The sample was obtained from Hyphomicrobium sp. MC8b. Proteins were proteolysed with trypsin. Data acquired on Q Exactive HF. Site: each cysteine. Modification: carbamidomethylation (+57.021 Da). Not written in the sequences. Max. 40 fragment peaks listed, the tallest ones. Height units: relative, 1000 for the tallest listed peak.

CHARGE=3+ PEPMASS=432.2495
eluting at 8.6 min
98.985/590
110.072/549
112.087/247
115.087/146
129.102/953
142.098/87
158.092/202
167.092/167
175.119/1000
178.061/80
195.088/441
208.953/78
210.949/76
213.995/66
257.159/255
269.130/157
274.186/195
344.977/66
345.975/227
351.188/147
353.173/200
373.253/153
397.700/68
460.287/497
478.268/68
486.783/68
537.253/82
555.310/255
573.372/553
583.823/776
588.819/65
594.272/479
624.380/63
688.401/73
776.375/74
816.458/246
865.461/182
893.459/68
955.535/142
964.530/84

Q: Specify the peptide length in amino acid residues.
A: Length: 11 residues.

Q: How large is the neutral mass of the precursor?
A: 1293.727 Da. Working: subtract the proton mass 1.00728 from the m/z, then multiply by 3.

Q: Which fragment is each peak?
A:
mz,ion
175.119,y1
274.186,y2
373.253,y3
460.287,y4
573.372,y5
688.401,y6
816.458,y7
486.783,y8++
555.310,y9++
583.823,y10++
158.092,y1-NH3
257.159,y2-NH3
955.535,y8-NH3
478.268,y8-NH3++
353.173,b6-NH3++
167.092,int GH-CO
195.088,int GH
351.188,int GHR
537.253,int HRQD
110.072,H immonium
112.087,R-NH3 immonium

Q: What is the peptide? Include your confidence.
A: KGHRQDLSVVR, 99%